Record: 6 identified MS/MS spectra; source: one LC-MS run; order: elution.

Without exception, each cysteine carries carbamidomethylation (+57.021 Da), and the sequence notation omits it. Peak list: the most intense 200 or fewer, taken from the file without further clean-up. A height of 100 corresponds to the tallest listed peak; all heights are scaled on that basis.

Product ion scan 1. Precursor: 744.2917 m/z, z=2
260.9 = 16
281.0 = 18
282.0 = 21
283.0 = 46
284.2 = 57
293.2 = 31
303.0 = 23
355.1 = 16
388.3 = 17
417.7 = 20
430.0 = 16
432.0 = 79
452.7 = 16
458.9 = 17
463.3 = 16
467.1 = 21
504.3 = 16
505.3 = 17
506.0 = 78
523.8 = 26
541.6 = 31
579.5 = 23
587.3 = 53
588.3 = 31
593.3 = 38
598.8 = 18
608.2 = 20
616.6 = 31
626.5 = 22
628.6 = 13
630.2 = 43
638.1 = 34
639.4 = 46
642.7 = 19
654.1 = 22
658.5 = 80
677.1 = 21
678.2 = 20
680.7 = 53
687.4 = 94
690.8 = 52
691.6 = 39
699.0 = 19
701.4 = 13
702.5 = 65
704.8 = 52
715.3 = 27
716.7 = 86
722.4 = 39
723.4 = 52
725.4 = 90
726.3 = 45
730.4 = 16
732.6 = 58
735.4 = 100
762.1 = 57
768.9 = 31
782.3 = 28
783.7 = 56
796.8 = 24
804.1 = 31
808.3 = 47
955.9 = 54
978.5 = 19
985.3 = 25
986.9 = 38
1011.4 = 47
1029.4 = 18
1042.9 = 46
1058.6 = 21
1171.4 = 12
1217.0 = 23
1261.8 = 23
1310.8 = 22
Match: EGVCGSDGM(ox)NM(ox)NGK
How sure: 90%
Mass error: +13.6 ppm
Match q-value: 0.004
Labelled peaks:
| m/z | ion |
|---|---|
| 735.4 | precursor-H2O 2+ |
| 762.1 | b8 |
| 985.3 | y9 |

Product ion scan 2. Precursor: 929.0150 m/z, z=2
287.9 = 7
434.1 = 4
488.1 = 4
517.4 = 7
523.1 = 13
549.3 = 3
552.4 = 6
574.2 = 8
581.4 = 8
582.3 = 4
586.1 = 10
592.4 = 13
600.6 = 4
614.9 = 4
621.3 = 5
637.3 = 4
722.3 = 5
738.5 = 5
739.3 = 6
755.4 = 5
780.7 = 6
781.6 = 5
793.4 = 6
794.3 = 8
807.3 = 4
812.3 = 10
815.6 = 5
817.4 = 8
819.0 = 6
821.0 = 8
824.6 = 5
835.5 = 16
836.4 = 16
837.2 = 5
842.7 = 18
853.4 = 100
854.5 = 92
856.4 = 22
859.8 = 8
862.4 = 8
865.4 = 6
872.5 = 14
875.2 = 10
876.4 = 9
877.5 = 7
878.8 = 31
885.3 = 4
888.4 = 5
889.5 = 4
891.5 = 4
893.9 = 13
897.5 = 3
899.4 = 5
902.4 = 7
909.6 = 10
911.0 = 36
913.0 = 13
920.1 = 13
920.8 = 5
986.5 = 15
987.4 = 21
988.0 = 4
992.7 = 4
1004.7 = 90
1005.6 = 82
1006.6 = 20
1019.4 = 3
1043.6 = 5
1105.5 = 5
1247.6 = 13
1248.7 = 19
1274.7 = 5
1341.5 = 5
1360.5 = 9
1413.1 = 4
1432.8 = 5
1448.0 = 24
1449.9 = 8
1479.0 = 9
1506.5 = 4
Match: SKGHSLQDPYLNTLRK
How sure: 99%
Mass error: +13.5 ppm
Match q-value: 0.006
Labelled peaks:
| m/z | ion |
|---|---|
| 853.4 | b8 |
| 1004.7 | y8 |
| 1448.0 | y12 |
| 835.5 | b8-H2O |
| 986.5 | y8-H2O |
| 920.1 | precursor-H2O 2+ |
| 1247.6 | y10 |
| 592.4 | b6-H2O |
| 517.4 | y4 |
| 738.5 | b7 |

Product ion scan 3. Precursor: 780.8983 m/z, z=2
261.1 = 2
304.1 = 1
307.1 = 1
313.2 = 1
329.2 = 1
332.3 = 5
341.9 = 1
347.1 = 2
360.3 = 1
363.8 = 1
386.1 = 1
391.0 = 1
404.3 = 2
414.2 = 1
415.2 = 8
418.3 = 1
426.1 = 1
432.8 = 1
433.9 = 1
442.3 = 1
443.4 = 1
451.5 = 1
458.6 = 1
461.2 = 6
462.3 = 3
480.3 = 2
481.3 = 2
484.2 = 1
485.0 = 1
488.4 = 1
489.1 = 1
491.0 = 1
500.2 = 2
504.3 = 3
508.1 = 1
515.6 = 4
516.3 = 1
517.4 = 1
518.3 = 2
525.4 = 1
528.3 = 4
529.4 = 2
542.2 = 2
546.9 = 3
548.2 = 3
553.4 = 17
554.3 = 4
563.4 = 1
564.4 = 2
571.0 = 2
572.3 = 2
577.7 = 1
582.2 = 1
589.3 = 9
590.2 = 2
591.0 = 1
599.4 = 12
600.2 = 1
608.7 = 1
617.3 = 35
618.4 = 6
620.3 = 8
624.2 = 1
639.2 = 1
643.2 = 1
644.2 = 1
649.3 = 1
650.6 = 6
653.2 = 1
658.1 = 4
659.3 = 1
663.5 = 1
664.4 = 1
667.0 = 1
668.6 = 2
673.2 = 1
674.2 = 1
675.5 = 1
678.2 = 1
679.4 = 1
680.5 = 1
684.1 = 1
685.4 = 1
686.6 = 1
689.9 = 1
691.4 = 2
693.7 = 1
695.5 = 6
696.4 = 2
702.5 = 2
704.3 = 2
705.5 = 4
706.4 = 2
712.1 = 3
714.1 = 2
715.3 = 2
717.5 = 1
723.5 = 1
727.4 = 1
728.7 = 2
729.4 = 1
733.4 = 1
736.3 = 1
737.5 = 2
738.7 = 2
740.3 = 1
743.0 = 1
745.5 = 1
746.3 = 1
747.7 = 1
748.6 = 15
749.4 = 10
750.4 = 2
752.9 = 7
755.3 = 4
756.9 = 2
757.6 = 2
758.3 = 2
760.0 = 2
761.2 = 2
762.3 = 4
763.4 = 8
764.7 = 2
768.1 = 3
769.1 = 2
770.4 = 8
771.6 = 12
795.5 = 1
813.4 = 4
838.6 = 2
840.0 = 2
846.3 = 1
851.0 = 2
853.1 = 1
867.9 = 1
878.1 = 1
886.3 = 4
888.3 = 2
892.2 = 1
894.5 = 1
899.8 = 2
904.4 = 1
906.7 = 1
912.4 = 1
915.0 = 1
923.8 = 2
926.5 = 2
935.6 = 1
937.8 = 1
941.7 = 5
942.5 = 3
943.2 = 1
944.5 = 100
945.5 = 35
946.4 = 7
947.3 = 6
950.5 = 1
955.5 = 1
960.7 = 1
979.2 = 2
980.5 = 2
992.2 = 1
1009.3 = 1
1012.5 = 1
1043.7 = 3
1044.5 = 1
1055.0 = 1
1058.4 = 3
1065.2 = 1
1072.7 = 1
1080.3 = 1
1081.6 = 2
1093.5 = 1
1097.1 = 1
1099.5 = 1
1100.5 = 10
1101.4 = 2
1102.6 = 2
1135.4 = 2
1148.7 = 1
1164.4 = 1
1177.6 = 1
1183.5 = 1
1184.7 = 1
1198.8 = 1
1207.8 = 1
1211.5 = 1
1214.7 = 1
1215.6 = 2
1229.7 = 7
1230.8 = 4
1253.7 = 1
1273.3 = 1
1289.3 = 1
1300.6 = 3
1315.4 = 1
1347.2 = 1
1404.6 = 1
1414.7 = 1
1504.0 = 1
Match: M(ox)LAEGVPVGAGTDATR
How sure: 98%
Mass error: +13.2 ppm
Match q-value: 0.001
Labelled peaks:
| m/z | ion |
|---|---|
| 944.5 | y10 |
| 617.3 | b6 |
| 945.5 | y10 isotope |
| 748.6 | y8 |
| 599.4 | b6-H2O |
| 771.6 | precursor-H2O 2+ |
| 1100.5 | y12 |
| 589.3 | a6 |
| 620.3 | y6 |
| 1229.7 | y13 |
| 618.4 | b6 isotope |
| 461.2 | b4 |
| 332.3 | b3 |
| 813.4 | b8 |
| 1230.8 | y13 isotope |
| 1300.6 | y14 |
| 1043.7 | y11 |
| 462.3 | y4 |
| 518.3 | b5 |
| 926.5 | y10-H2O |
| 500.2 | b5-H2O |
| 1101.4 | y12 isotope |
| 1044.5 | y11 isotope |

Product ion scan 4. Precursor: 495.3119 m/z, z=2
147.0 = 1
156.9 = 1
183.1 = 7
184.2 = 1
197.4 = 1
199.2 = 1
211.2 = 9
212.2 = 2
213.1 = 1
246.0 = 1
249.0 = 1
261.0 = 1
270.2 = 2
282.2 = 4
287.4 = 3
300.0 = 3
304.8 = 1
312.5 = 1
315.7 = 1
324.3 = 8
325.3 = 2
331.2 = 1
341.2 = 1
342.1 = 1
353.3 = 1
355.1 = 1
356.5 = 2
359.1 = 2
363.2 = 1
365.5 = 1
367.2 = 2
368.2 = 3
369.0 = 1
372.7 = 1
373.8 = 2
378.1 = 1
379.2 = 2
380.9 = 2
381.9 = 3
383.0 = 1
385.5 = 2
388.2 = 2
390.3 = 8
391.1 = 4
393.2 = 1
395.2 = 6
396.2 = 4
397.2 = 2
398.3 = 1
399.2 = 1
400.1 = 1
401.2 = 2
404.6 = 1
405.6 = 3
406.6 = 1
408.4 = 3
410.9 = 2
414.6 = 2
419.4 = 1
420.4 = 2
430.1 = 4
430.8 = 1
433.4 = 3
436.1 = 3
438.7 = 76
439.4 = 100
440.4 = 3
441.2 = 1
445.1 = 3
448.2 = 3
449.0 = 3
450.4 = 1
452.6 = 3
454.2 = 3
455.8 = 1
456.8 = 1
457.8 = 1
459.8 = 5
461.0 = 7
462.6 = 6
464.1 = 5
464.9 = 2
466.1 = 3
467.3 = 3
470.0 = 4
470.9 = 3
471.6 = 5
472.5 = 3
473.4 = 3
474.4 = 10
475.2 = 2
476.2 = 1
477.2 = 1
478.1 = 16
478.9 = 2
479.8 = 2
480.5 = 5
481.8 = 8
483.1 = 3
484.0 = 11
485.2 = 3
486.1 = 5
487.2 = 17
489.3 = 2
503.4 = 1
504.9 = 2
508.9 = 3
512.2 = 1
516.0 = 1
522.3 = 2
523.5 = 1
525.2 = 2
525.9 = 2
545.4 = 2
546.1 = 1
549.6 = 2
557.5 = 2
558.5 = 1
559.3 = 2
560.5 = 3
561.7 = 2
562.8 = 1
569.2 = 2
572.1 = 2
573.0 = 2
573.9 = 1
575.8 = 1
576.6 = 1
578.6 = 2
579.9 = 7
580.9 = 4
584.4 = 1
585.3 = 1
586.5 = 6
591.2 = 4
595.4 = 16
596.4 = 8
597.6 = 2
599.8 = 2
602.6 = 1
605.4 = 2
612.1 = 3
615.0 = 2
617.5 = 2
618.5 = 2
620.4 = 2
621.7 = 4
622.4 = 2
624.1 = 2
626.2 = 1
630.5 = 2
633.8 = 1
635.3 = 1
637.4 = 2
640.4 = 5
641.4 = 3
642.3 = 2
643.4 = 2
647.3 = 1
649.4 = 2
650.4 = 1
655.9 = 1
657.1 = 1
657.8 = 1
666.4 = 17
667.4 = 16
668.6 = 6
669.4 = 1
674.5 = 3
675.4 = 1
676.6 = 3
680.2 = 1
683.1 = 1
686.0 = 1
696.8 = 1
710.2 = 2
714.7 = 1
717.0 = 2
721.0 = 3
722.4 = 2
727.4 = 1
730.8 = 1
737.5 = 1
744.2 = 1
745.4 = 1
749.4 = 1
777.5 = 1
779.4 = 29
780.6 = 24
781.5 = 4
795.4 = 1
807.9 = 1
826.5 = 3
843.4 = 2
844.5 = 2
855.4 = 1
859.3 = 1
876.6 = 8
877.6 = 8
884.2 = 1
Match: LPLATTFVK
How sure: 99%
Mass error: +13.7 ppm
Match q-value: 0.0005
Labelled peaks:
| m/z | ion |
|---|---|
| 438.7 | y8 2+ |
| 779.4 | y7 |
| 487.2 | precursor-NH3 2+ |
| 666.4 | y6 |
| 595.4 | y5 |
| 211.2 | b2 |
| 596.4 | y5 isotope |
| 390.3 | y7 2+ |
| 876.6 | y8 |
| 324.3 | b3 |
| 183.1 | a2 |
| 395.2 | b4 |
| 843.4 | b8 |

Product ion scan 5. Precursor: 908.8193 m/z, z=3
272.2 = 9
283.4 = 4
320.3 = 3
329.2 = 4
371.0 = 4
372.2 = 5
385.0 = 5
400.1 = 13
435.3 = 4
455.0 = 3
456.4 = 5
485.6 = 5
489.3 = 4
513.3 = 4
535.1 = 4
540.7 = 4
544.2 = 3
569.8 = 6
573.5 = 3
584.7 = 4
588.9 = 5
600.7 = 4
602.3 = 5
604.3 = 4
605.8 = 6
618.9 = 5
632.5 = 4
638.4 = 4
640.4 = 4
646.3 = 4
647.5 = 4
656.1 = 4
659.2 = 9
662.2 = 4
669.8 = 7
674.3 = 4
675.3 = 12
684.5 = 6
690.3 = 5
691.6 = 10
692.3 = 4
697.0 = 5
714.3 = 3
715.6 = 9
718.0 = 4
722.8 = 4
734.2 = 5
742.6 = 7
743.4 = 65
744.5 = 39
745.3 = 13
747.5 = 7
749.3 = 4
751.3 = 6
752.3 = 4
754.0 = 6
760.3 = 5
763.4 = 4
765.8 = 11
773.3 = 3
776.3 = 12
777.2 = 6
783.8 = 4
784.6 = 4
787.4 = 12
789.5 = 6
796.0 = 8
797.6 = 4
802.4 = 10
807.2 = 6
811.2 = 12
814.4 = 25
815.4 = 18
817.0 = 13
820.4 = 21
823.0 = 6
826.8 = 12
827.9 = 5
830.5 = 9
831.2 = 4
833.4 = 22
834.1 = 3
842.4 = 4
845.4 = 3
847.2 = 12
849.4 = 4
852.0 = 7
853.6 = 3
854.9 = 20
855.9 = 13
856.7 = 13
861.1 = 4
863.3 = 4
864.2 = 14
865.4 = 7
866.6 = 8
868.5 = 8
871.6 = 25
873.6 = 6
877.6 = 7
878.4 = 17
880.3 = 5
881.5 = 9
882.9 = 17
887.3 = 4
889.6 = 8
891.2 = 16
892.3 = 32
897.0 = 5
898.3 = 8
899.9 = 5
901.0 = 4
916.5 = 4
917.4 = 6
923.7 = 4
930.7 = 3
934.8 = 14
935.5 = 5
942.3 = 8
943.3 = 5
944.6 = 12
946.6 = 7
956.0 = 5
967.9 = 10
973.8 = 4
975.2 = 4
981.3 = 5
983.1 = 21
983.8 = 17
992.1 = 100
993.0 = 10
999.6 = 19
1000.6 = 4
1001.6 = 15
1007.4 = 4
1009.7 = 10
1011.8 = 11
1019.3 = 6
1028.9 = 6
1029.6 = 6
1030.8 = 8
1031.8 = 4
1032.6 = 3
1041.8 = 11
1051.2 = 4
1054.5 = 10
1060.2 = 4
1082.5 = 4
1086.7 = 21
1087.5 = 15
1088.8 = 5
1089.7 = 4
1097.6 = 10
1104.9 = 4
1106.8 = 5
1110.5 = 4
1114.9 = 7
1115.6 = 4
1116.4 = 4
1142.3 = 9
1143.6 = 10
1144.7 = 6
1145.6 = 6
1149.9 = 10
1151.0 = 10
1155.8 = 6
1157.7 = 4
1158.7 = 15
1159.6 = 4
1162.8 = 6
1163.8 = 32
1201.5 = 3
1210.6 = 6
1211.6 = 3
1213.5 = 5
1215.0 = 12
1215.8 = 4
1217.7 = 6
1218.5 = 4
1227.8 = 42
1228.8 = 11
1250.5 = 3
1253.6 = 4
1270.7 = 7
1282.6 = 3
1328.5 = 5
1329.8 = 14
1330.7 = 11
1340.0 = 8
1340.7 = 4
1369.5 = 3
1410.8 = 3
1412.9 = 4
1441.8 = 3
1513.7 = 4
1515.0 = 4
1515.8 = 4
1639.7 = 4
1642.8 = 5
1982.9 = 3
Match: SQLALIGLREEGAAGTASGQAPM(ox)VQPR
How sure: 90%
Mass error: +12.3 ppm
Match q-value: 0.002
Labelled peaks:
| m/z | ion |
|---|---|
| 743.4 | y6 |
| 744.5 | y6 isotope |
| 892.3 | b19 2+ |
| 814.4 | y7 |
| 1086.7 | y10 |
| 999.6 | y9 |
| 1087.5 | y10 isotope |
| 400.1 | y3 or b4 |
| 811.2 | b17-H2O 2+ |
| 1097.6 | y22-H2O 2+ |
| 272.2 | y2 |
| 1210.6 | b11 |
| 513.3 | b5 |
| 1157.7 | y11 |
| 1000.6 | y9 isotope |
| 329.2 | b3 |
| 646.3 | y5 |
| 1211.6 | b11 isotope |

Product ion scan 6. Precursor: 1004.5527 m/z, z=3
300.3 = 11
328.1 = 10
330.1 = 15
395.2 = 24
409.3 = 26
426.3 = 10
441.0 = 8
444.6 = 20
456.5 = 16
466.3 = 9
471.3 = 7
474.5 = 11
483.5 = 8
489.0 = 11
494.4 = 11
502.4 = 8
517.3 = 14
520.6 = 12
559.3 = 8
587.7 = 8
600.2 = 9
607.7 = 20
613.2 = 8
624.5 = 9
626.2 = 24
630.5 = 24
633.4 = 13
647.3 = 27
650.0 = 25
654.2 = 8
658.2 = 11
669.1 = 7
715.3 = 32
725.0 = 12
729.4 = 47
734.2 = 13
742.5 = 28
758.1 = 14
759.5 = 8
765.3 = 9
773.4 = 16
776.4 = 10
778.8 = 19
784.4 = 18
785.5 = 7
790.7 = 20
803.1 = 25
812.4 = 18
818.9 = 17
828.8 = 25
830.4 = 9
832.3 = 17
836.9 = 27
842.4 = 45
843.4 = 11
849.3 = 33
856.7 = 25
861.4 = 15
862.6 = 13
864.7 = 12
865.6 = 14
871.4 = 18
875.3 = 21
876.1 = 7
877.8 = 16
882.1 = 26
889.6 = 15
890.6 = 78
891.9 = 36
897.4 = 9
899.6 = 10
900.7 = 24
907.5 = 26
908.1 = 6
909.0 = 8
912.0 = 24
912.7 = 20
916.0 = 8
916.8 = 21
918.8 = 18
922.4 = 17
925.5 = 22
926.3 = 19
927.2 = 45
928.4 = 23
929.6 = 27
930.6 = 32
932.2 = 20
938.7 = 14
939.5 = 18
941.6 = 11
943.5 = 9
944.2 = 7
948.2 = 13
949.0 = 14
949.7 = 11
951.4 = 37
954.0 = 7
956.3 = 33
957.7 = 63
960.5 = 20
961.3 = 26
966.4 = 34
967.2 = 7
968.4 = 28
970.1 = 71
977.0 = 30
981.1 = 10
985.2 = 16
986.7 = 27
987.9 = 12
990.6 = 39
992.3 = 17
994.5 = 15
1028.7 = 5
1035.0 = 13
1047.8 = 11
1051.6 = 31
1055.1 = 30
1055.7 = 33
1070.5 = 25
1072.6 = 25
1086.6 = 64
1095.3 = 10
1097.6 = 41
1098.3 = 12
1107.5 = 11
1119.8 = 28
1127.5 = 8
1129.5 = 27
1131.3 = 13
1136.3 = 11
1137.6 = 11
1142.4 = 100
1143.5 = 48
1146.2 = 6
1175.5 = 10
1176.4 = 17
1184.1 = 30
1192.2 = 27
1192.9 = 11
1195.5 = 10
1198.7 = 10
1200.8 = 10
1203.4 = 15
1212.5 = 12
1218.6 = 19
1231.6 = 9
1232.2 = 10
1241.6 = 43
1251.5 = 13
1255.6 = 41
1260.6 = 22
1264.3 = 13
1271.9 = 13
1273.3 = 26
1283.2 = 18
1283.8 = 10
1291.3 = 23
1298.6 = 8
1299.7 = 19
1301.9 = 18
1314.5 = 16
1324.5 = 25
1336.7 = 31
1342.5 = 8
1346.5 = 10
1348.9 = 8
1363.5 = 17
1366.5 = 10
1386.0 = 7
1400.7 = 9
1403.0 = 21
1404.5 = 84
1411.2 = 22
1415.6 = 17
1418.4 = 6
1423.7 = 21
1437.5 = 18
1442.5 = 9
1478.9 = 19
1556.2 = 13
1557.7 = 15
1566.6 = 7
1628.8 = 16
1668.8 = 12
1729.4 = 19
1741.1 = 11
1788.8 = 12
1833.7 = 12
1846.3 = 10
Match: TSELAKVDGDVVTLQALKDADLVNQNVR
How sure: 99%
Mass error: +14.2 ppm
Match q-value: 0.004
Labelled peaks:
| m/z | ion |
|---|---|
| 1142.4 | y21 2+ or b22 2+ |
| 957.7 | y8 |
| 729.4 | y6 or b7 |
| 842.4 | y7 |
| 1097.6 | b11-H2O |
| 1255.6 | y23 2+ |
| 849.3 | y15 2+ |
| 715.3 | b14 2+ |
| 1291.3 | y24 2+ |
| 949.0 | y17 2+ |
| 1271.9 | y11 |
| 843.4 | y7 isotope |
| 1741.1 | b17 |
| 899.6 | y16 2+ |
| 502.4 | b5 |
| 1028.7 | y9 |

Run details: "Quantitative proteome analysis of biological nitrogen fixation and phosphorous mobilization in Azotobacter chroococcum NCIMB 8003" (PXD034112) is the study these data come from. Recorded for this sample: organism: Azotobacter chroococcum; strain: NCIMB 8003; material: cells. Protease used: trypsin. Recorded with CID fragmentation (instrument: Orbitrap Fusion). Low-resolution MS/MS; allow 0.5 m/z on fragment masses.